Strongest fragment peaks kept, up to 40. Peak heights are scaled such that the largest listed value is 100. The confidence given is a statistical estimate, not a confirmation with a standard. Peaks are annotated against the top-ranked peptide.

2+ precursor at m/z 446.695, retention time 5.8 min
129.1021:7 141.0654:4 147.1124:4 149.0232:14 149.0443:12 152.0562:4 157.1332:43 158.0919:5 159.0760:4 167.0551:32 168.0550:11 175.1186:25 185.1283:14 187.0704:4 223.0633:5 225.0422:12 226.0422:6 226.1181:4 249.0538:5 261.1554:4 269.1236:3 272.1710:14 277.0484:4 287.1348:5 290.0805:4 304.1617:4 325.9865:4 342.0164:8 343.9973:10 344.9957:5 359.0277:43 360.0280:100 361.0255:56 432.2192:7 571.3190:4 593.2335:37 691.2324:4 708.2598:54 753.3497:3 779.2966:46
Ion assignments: y5 at 708.26 | y6 at 779.30 | a2 at 157.13 | y4 at 593.23 | y1 at 175.12 | b2 at 185.13 | y1-NH3 at 158.09 | y2-NH3 at 287.13 | y2 at 304.16 | y5-NH3 at 691.23
Peptide call: LADC(+57.02)Q(+0.98)ER
Probability correct: 0.99
Lower-ranked matches: none close
PTMs: carbamidomethylation on C4 and deamidation on Q5
Molecular formula: C34H57N11O15S
Bond coverage: 5 of 6
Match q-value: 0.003

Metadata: Enzymatic digestion was performed using trypsin. Acquisition: HCD on Q Exactive HF.